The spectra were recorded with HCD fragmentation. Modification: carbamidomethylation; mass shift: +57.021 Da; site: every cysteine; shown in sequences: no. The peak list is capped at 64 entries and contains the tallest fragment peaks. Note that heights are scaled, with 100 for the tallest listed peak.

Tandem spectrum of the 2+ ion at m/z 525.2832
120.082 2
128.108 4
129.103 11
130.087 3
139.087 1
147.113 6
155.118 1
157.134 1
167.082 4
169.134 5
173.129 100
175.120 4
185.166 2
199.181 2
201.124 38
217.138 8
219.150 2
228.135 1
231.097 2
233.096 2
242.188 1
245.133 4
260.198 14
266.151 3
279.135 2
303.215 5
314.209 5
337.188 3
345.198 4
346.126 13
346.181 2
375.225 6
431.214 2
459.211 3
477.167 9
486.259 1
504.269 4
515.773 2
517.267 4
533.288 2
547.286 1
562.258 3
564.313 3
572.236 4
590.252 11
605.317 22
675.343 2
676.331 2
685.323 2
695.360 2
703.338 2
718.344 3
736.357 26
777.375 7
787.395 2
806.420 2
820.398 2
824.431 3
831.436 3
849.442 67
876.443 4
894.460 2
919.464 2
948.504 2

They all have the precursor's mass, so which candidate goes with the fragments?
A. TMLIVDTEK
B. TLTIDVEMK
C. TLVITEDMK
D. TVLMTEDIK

Answer: D (TVLMTEDIK). Count the b and y ions that match: 4 for A, 2 for B, 4 for C and 11 for D.

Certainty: very high, 99%
Fragment annotation: 173.129 = a2 | 849.442 = y7 | 201.124 = b2 | 736.357 = y6 | 605.317 = y5 | 260.198 = y2 | 346.126 = internal-TED | 129.103 = y1-18 | 477.167 = internal-MTED | 217.138 = internal-LM-28 | 375.225 = y3 | 147.113 = y1 | 314.209 = b3 | 245.133 = internal-LM | 504.269 = y4 | 459.211 = internal-TEDI | 831.436 = y7-18 | 718.344 = y6-18 | 130.087 = y1-17 | 675.343 = b6 | 231.097 = internal-TE | 233.096 = internal-MT | 346.181 = internal-LMT | 948.504 = y8 | 486.259 = y4-18 | 242.188 = y2-18